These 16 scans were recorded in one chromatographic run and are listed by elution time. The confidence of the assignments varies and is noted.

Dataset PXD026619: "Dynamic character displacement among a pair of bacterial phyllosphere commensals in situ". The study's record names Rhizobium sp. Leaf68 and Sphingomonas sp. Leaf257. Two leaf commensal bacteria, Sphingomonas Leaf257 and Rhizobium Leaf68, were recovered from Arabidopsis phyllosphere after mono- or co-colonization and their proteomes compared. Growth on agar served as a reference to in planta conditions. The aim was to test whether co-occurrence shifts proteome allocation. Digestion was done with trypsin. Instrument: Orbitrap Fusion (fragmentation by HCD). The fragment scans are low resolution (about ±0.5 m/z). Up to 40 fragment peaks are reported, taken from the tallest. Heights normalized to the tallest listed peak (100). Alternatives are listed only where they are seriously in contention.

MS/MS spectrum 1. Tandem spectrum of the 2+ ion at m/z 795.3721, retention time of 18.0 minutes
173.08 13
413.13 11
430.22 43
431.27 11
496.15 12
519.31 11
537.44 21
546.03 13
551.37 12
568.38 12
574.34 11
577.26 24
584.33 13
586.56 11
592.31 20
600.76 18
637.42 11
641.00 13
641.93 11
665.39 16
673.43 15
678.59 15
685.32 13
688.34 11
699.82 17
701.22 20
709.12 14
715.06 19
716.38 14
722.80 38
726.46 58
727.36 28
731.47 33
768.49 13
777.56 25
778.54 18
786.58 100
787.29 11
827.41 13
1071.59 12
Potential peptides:
  GMAEEDETPAKPSAR isolated at M+1	99%
Mods: none
Elemental formula: C64H105N19O26S
Cleavages seen: 6 of 14
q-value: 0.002
Fragment matches:
173.08 13 ?
413.13 11 y4-NH3
430.22 43 y4
431.27 11 y4 iso1
496.15 12 ?
519.31 11 ?
537.44 21 ?
546.03 13 ?
551.37 12 ?
568.38 12 ?
574.34 11 ?
577.26 24 ?
584.33 13 ?
586.56 11 ?
592.31 20 ?
600.76 18 y11²⁺
637.42 11 ?
641.00 13 ?
641.93 11 ?
665.39 16 y12²⁺
673.43 15 ?
678.59 15 ?
685.32 13 ?
688.34 11 ?
699.82 17 ?
701.22 20 ?
709.12 14 ?
715.06 19 ?
716.38 14 ?
722.80 38 ?
726.46 58 y7
727.36 28 y7 iso1
731.47 33 ?
768.49 13 ?
777.56 25 ?
778.54 18 ?
786.58 100 ?
787.29 11 ?
827.41 13 y8
1071.59 12 y10

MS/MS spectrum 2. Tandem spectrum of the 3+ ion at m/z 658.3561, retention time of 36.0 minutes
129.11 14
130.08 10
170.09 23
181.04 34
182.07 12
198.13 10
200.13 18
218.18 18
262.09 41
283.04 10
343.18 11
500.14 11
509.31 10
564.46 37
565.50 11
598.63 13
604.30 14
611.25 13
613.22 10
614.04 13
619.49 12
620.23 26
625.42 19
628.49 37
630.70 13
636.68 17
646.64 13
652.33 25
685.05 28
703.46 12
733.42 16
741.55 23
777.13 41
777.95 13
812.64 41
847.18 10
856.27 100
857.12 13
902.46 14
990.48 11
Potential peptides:
  NM(+15.99)SAALIKHEQITTTVAK isolated at M+1	99%
Mods: oxidation on M2
Elemental formula: C84H146N24O28S
Cleavages seen: 10 of 17
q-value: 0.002
Fragment matches:
129.11 14 y1-H2O
130.08 10 ?
170.09 23 ?
181.04 34 ?
182.07 12 ?
198.13 10 ?
200.13 18 y2-H2O
218.18 18 y2
262.09 41 b2
283.04 10 ?
343.18 11 ?
500.14 11 ?
509.31 10 ?
564.46 37 y10²⁺
565.50 11 ?
598.63 13 ?
604.30 14 b6
611.25 13 ?
613.22 10 ?
614.04 13 ?
619.49 12 y11-H2O²⁺
620.23 26 ?
625.42 19 ?
628.49 37 y11²⁺
630.70 13 ?
636.68 17 ?
646.64 13 ?
652.33 25 precursor-H2O³⁺
685.05 28 y12²⁺
703.46 12 ?
733.42 16 y7
741.55 23 y13²⁺
777.13 41 y14²⁺
777.95 13 ?
812.64 41 y15²⁺
847.18 10 y16-H2O²⁺
856.27 100 y16²⁺
857.12 13 ?
902.46 14 ?
990.48 11 y9

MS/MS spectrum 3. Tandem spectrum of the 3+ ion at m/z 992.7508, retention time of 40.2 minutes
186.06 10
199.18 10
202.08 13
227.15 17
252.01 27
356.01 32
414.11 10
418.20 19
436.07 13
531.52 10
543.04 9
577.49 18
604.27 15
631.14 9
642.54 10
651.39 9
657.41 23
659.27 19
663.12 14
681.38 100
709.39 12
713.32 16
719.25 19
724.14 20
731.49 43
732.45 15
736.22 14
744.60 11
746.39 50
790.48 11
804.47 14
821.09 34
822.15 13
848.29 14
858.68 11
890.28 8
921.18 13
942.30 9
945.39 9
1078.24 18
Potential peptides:
  NAGPQFKEEEEPEEPSVDDEDGEGGER isolated at M+1	90%
Mods: none
Elemental formula: C121H179N33O55
Cleavages seen: 8 of 26
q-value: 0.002
Fragment matches:
186.06 10 b2
199.18 10 ?
202.08 13 ?
227.15 17 ?
252.01 27 ?
356.01 32 ?
414.11 10 ?
418.20 19 y4
436.07 13 ?
531.52 10 ?
543.04 9 ?
577.49 18 ?
604.27 15 y6
631.14 9 ?
642.54 10 ?
651.39 9 ?
657.41 23 ?
659.27 19 ?
663.12 14 ?
681.38 100 y13²⁺
709.39 12 ?
713.32 16 ?
719.25 19 y7
724.14 20 ?
731.49 43 ?
732.45 15 ?
736.22 14 ?
744.60 11 ?
746.39 50 ?
790.48 11 ?
804.47 14 ?
821.09 34 ?
822.15 13 ?
848.29 14 y8
858.68 11 y16²⁺
890.28 8 ?
921.18 13 ?
942.30 9 ?
945.39 9 y9-H2O
1078.24 18 y10

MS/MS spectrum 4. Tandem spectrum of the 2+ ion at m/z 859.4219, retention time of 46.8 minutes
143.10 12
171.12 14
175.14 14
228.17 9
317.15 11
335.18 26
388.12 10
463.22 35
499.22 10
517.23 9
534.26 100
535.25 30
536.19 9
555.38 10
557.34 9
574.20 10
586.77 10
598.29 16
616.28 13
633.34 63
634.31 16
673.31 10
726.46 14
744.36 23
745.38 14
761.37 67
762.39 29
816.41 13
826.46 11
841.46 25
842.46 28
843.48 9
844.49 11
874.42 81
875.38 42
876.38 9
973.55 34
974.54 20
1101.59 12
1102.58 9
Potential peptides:
  VAGSGDEQVLQVAQC(+57.02)R isolated at M+1	99%
Mods: carbamidomethylation on C15
Elemental formula: C69H117N23O26S
Cleavages seen: 12 of 15
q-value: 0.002
Fragment matches:
143.10 12 a2
171.12 14 b2
175.14 14 y1
228.17 9 b3
317.15 11 y2-H2O
335.18 26 y2
388.12 10 ?
463.22 35 y3
499.22 10 ?
517.23 9 y4-NH3
534.26 100 y4
535.25 30 y4 iso1
536.19 9 ?
555.38 10 ?
557.34 9 ?
574.20 10 ?
586.77 10 ?
598.29 16 b7-H2O
616.28 13 b7
633.34 63 y5
634.31 16 y5 iso1
673.31 10 y11²⁺
726.46 14 ?
744.36 23 b8
745.38 14 ?
761.37 67 y6
762.39 29 y6 iso1
816.41 13 ?
826.46 11 b9-NH3
841.46 25 ?
842.46 28 ?
843.48 9 ?
844.49 11 ?
874.42 81 y7
875.38 42 y7 iso1
876.38 9 ?
973.55 34 y8
974.54 20 y8 iso1
1101.59 12 y9
1102.58 9 y9 iso1

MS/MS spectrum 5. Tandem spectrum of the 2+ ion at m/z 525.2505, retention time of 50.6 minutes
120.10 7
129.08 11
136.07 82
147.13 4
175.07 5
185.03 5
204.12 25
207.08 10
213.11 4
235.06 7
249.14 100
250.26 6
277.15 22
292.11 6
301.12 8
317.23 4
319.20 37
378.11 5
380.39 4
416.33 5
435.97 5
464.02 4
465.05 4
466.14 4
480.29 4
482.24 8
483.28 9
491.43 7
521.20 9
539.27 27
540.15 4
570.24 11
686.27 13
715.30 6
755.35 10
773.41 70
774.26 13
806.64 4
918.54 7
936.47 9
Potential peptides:
  LYSFGYN(+0.98)GK	98%
Mods: deamidation on N7
Elemental formula: C50H68N10O15
Precursor error: -0.1 ppm
Cleavages seen: 8 of 8
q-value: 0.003
Fragment matches:
120.10 7 F immonium
129.08 11 y1-H2O
136.07 82 Y immonium
147.13 4 y1
175.07 5 ?
185.03 5 ?
204.12 25 y2
207.08 10 ?
213.11 4 ?
235.06 7 ?
249.14 100 a2
250.26 6 ?
277.15 22 b2
292.11 6 ?
301.12 8 y3-H2O
317.23 4 ?
319.20 37 y3
378.11 5 ?
380.39 4 ?
416.33 5 ?
435.97 5 ?
464.02 4 ?
465.05 4 ?
466.14 4 ?
480.29 4 ?
482.24 8 y4
483.28 9 a4
491.43 7 ?
521.20 9 ?
539.27 27 y5
540.15 4 y5 iso1
570.24 11 ?
686.27 13 y6
715.30 6 ?
755.35 10 y7-H2O
773.41 70 y7
774.26 13 y7 iso1
806.64 4 ?
918.54 7 y8-H2O
936.47 9 y8

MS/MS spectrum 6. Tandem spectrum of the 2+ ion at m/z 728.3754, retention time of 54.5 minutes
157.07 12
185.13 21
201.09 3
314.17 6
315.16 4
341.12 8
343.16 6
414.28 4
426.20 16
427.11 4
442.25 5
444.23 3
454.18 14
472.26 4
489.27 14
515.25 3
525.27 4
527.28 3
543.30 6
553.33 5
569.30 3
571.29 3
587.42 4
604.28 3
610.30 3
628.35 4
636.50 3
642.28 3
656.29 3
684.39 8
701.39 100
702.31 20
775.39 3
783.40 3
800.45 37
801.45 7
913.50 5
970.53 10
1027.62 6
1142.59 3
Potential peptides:
  LAEN(+0.98)GGIVPDSLRN	98%
Mods: deamidation on N4
Elemental formula: C61H102N18O23
Precursor error: -0.2 ppm
Cleavages seen: 9 of 13
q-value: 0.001
Fragment matches:
157.07 12 a2
185.13 21 b2
201.09 3 ?
314.17 6 b3
315.16 4 ?
341.12 8 ?
343.16 6 ?
414.28 4 ?
426.20 16 ?
427.11 4 ?
442.25 5 ?
444.23 3 ?
454.18 14 ?
472.26 4 y4-NH3
489.27 14 y4
515.25 3 a6
525.27 4 b6-H2O
527.28 3 ?
543.30 6 b6
553.33 5 ?
569.30 3 ?
571.29 3 ?
587.42 4 ?
604.28 3 y5
610.30 3 ?
628.35 4 a7
636.50 3 y12²⁺
642.28 3 ?
656.29 3 b7
684.39 8 y6-NH3
701.39 100 y6
702.31 20 y6 iso1
775.39 3 ?
783.40 3 y7-NH3
800.45 37 y7
801.45 7 y7 iso1
913.50 5 y8
970.53 10 y9
1027.62 6 y10
1142.59 3 y11

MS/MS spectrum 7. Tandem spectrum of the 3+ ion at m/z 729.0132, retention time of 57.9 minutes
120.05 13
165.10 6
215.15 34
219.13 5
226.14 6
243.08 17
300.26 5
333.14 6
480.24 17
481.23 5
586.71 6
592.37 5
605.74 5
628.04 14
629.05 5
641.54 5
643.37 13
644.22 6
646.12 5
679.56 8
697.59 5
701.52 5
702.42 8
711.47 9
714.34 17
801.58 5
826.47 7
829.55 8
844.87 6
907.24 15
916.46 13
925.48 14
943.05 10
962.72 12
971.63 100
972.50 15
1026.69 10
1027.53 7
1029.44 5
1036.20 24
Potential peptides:
  IEGPVSRVDDAESDAYFASR isolated at M+1	99%
Mods: none
Elemental formula: C93H142N26O35
Cleavages seen: 10 of 19
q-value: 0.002
Fragment matches:
120.05 13 F immonium
165.10 6 ?
215.15 34 a2
219.13 5 ?
226.14 6 ?
243.08 17 b2
300.26 5 b3
333.14 6 y3
480.24 17 y4
481.23 5 y4 iso1
586.71 6 ?
592.37 5 ?
605.74 5 ?
628.04 14 ?
629.05 5 ?
641.54 5 ?
643.37 13 y5
644.22 6 y5 iso1
646.12 5 ?
679.56 8 ?
697.59 5 ?
701.52 5 ?
702.42 8 ?
711.47 9 a7
714.34 17 y6
801.58 5 y14²⁺
826.47 7 ?
829.55 8 ?
844.87 6 y15²⁺
907.24 15 ?
916.46 13 y8
925.48 14 a9
943.05 10 y17²⁺
962.72 12 ?
971.63 100 y18²⁺
972.50 15 ?
1026.69 10 ?
1027.53 7 ?
1029.44 5 ?
1036.20 24 y19²⁺

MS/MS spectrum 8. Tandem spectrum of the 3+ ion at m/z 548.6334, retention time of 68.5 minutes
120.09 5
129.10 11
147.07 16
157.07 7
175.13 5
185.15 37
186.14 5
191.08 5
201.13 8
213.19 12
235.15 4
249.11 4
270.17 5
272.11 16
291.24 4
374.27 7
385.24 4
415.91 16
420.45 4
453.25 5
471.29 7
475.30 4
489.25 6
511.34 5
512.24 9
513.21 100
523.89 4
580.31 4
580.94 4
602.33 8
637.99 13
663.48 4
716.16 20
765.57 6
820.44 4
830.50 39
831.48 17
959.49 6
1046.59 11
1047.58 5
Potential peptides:
  IVGVDLSEPMLDKAR isolated at M+1	99%
Mods: none
Elemental formula: C71H123N19O23S
Cleavages seen: 11 of 14
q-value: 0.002
Fragment matches:
120.09 5 ?
129.10 11 ?
147.07 16 ?
157.07 7 y1-H2O
175.13 5 y1
185.15 37 a2
186.14 5 ?
191.08 5 ?
201.13 8 ?
213.19 12 b2
235.15 4 ?
249.11 4 ?
270.17 5 b3
272.11 16 ?
291.24 4 ?
374.27 7 y3
385.24 4 ?
415.91 16 y7²⁺
420.45 4 ?
453.25 5 ?
471.29 7 ?
475.30 4 ?
489.25 6 y4
511.34 5 ?
512.24 9 b10-H2O²⁺
513.21 100 ?
523.89 4 y9²⁺
580.31 4 ?
580.94 4 ?
602.33 8 y5
637.99 13 y11²⁺
663.48 4 ?
716.16 20 y13²⁺
765.57 6 y14²⁺
820.44 4 ?
830.50 39 y7
831.48 17 y7 iso1
959.49 6 y8
1046.59 11 y9
1047.58 5 y9 iso1

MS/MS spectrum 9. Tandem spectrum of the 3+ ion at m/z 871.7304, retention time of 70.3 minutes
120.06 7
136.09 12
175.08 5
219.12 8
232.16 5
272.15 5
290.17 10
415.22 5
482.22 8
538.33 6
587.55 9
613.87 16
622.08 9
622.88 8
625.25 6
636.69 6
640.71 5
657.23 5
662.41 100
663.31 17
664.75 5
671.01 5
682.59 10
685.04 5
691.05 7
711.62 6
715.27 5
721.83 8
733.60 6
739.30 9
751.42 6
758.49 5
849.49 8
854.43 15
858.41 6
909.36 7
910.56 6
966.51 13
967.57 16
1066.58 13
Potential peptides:
  GVTHFDLANNYGPPYGSAEENFGR isolated at M+1	65%
  GVTHFDLAN(+0.98)NYGPPYGSAEENFGR	10%
  GVTHFDLANN(+0.98)YGPPYGSAEENFGR	10%
Fragment matches for the leading candidate:
120.06 7 F immonium
136.09 12 Y immonium
175.08 5 y1
219.12 8 ?
232.16 5 y2
272.15 5 ?
290.17 10 ?
415.22 5 ?
482.22 8 ?
538.33 6 ?
587.55 9 ?
613.87 16 y11²⁺
622.08 9 y5
622.88 8 ?
625.25 6 ?
636.69 6 ?
640.71 5 ?
657.23 5 b6
662.41 100 y12²⁺
663.31 17 ?
664.75 5 ?
671.01 5 ?
682.59 10 ?
685.04 5 ?
691.05 7 y13²⁺
711.62 6 ?
715.27 5 ?
721.83 8 ?
733.60 6 ?
739.30 9 ?
751.42 6 y6
758.49 5 ?
849.49 8 ?
854.43 15 ?
858.41 6 ?
909.36 7 y8
910.56 6 ?
966.51 13 y9
967.57 16 ?
1066.58 13 ?

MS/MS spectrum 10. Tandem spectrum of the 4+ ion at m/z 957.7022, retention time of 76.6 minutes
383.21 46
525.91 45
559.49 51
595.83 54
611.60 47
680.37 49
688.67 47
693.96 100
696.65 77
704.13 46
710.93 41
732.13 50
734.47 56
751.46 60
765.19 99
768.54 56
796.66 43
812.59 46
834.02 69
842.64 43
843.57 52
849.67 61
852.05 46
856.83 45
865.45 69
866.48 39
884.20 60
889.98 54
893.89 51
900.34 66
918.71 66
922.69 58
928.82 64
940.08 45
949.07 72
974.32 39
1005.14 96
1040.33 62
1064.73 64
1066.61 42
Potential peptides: no reliable match

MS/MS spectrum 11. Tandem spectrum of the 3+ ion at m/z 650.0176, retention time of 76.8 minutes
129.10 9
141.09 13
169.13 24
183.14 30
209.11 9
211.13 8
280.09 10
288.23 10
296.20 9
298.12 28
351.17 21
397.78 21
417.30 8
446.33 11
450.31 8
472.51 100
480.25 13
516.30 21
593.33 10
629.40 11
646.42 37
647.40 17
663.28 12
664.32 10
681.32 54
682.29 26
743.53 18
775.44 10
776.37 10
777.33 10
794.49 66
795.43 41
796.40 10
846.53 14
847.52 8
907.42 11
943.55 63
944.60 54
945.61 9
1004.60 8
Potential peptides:
  AHAAESNLPIPAEPVVFGK isolated at M+1	99%
Mods: none
Elemental formula: C89H139N23O26
Cleavages seen: 11 of 18
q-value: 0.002
Fragment matches:
129.10 9 y1-H2O
141.09 13 ?
169.13 24 ?
183.14 30 ?
209.11 9 b2
211.13 8 ?
280.09 10 b3
288.23 10 ?
296.20 9 ?
298.12 28 ?
351.17 21 b4 or y3
397.78 21 b8²⁺
417.30 8 ?
446.33 11 b9²⁺
450.31 8 y4
472.51 100 y9²⁺
480.25 13 b5
516.30 21 ?
593.33 10 ?
629.40 11 y6-NH3
646.42 37 y6
647.40 17 y6 iso1
663.28 12 b7-H2O
664.32 10 ?
681.32 54 b7
682.29 26 b7 iso1
743.53 18 ?
775.44 10 y7
776.37 10 b8-H2O
777.33 10 ?
794.49 66 b8
795.43 41 b8 iso1
796.40 10 ?
846.53 14 y8
847.52 8 y8 iso1
907.42 11 ?
943.55 63 y9
944.60 54 ?
945.61 9 ?
1004.60 8 b10

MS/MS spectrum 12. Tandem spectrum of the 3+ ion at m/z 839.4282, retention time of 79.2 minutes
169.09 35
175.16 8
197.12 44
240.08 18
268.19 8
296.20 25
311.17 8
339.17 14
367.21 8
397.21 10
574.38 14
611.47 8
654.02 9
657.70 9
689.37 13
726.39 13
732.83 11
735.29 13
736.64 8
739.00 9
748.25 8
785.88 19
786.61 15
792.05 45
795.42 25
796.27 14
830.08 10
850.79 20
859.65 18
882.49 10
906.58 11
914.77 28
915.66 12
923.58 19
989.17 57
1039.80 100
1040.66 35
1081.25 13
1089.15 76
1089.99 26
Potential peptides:
  AAPVVTMQQLVETGAHFGHQTHR isolated at M+1	98%
Mods: none
Elemental formula: C109H171N35O32S
Cleavages seen: 14 of 22
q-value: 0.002
Fragment matches:
169.09 35 ?
175.16 8 y1
197.12 44 ?
240.08 18 b3
268.19 8 ?
296.20 25 ?
311.17 8 a4
339.17 14 b4
367.21 8 ?
397.21 10 ?
574.38 14 y10²⁺
611.47 8 ?
654.02 9 ?
657.70 9 ?
689.37 13 y12²⁺
726.39 13 y19³⁺
732.83 11 ?
735.29 13 y6
736.64 8 ?
739.00 9 y13²⁺
748.25 8 ?
785.88 19 ?
786.61 15 ?
792.05 45 y21³⁺
795.42 25 y14²⁺
796.27 14 ?
830.08 10 ?
850.79 20 ?
859.65 18 y15²⁺
882.49 10 y7
906.58 11 ?
914.77 28 ?
915.66 12 ?
923.58 19 y16²⁺
989.17 57 y17²⁺
1039.80 100 y18²⁺
1040.66 35 ?
1081.25 13 ?
1089.15 76 y19²⁺
1089.99 26 ?

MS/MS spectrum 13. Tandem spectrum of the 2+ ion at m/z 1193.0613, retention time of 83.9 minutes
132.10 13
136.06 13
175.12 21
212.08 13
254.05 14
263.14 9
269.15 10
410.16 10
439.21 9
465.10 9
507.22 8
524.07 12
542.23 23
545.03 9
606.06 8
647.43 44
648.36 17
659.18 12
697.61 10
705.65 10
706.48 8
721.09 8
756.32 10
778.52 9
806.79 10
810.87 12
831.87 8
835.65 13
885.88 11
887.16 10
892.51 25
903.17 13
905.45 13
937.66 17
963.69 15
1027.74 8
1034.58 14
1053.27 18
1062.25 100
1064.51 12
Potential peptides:
  VYPN(+0.98)GSADVNGFEAAGGMPYVIR	50%
  VYPNGSADVN(+0.98)GFEAAGGMPYVIR	40%
Fragment matches for the leading candidate:
132.10 13 ?
136.06 13 Y immonium
175.12 21 y1
212.08 13 ?
254.05 14 ?
263.14 9 b2
269.15 10 ?
410.16 10 ?
439.21 9 ?
465.10 9 ?
507.22 8 ?
524.07 12 ?
542.23 23 ?
545.03 9 ?
606.06 8 ?
647.43 44 y5
648.36 17 y5 iso1
659.18 12 ?
697.61 10 ?
705.65 10 ?
706.48 8 ?
721.09 8 ?
756.32 10 ?
778.52 9 y6
806.79 10 ?
810.87 12 ?
831.87 8 ?
835.65 13 ?
885.88 11 ?
887.16 10 ?
892.51 25 y8
903.17 13 ?
905.45 13 ?
937.66 17 ?
963.69 15 y9
1027.74 8 ?
1034.58 14 y10
1053.27 18 ?
1062.25 100 y21²⁺
1064.51 12 ?

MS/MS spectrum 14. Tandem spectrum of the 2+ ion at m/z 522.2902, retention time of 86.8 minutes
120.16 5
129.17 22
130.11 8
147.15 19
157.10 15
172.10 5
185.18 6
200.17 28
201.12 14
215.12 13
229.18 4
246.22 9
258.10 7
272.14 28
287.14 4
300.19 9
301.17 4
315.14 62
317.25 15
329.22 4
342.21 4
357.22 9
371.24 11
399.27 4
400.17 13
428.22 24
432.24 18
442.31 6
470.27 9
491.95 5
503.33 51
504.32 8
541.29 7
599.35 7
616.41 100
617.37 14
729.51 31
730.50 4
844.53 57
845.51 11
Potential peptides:
  (+43.01)-GVDILADAVK	85%
  another sequence or form	15%
Mods: carbamylation on the N-terminus
Elemental formula: C45H78N12O16
Precursor error: -0.0 ppm
Cleavages seen: 8 of 9
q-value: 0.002
Fragment matches:
120.16 5 ?
129.17 22 y1-H2O
130.11 8 ?
147.15 19 y1
157.10 15 ?
172.10 5 a2
185.18 6 ?
200.17 28 b2
201.12 14 ?
215.12 13 ?
229.18 4 y2-NH3
246.22 9 y2
258.10 7 ?
272.14 28 ?
287.14 4 a3
300.19 9 y3-NH3
301.17 4 ?
315.14 62 b3
317.25 15 y3
329.22 4 ?
342.21 4 ?
357.22 9 ?
371.24 11 ?
399.27 4 ?
400.17 13 a4
428.22 24 b4
432.24 18 y4
442.31 6 ?
470.27 9 ?
491.95 5 ?
503.33 51 y5
504.32 8 y5 iso1
541.29 7 b5
599.35 7 y6-NH3
616.41 100 y6
617.37 14 y6 iso1
729.51 31 y7
730.50 4 y7 iso1
844.53 57 y8
845.51 11 y8 iso1

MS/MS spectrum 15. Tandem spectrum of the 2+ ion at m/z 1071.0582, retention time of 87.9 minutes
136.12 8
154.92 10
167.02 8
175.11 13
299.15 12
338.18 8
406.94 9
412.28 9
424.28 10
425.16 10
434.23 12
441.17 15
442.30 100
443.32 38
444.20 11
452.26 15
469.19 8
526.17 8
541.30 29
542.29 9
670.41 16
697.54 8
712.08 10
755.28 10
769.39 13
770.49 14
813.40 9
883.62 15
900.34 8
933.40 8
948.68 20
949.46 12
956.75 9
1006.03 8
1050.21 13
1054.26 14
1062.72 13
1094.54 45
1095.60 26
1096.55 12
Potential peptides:
  GPSNLSGTGFQPDIVEVPGIR isolated at M+1	90%
Mods: none
Elemental formula: C94H150N26O31
Cleavages seen: 8 of 20
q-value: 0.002
Fragment matches:
136.12 8 ?
154.92 10 b2
167.02 8 ?
175.11 13 y1
299.15 12 ?
338.18 8 b4-H2O
406.94 9 ?
412.28 9 ?
424.28 10 y4-H2O
425.16 10 y4-NH3
434.23 12 ?
441.17 15 a5
442.30 100 y4
443.32 38 y4 iso1
444.20 11 ?
452.26 15 b5-NH3
469.19 8 b5
526.17 8 ?
541.30 29 y5
542.29 9 y5 iso1
670.41 16 y6
697.54 8 ?
712.08 10 ?
755.28 10 ?
769.39 13 y7
770.49 14 ?
813.40 9 ?
883.62 15 ?
900.34 8 b10-H2O
933.40 8 ?
948.68 20 ?
949.46 12 ?
956.75 9 ?
1006.03 8 ?
1050.21 13 ?
1054.26 14 ?
1062.72 13 ?
1094.54 45 y10
1095.60 26 y10 iso1
1096.55 12 ?

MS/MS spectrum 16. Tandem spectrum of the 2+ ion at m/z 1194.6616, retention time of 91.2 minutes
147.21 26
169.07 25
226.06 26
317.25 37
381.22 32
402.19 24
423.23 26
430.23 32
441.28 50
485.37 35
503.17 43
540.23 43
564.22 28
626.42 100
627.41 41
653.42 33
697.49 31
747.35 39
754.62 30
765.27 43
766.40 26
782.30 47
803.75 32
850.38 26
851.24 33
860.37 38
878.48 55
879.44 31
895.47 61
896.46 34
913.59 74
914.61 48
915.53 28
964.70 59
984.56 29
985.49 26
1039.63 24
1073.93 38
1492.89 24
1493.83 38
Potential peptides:
  GNAPAGSQVLPYPGNPLGAPVIAVK isolated at M+1	85%
  another sequence or form	15%
Mods: none
Elemental formula: C109H175N29O31
Cleavages seen: 9 of 24
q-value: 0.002
Fragment matches:
147.21 26 y1
169.07 25 ?
226.06 26 b3-NH3
317.25 37 y3
381.22 32 ?
402.19 24 ?
423.23 26 ?
430.23 32 y4
441.28 50 ?
485.37 35 ?
503.17 43 ?
540.23 43 ?
564.22 28 ?
626.42 100 y6
627.41 41 y6 iso1
653.42 33 ?
697.49 31 y7
747.35 39 ?
754.62 30 y8
765.27 43 b9-NH3
766.40 26 b9-NH3 iso1
782.30 47 b9
803.75 32 y16²⁺
850.38 26 ?
851.24 33 ?
860.37 38 ?
878.48 55 b10-NH3
879.44 31 b10-NH3 iso1
895.47 61 b10
896.46 34 b10 iso1
913.59 74 ?
914.61 48 ?
915.53 28 ?
964.70 59 y10
984.56 29 ?
985.49 26 ?
1039.63 24 ?
1073.93 38 ?
1492.89 24 y15
1493.83 38 ?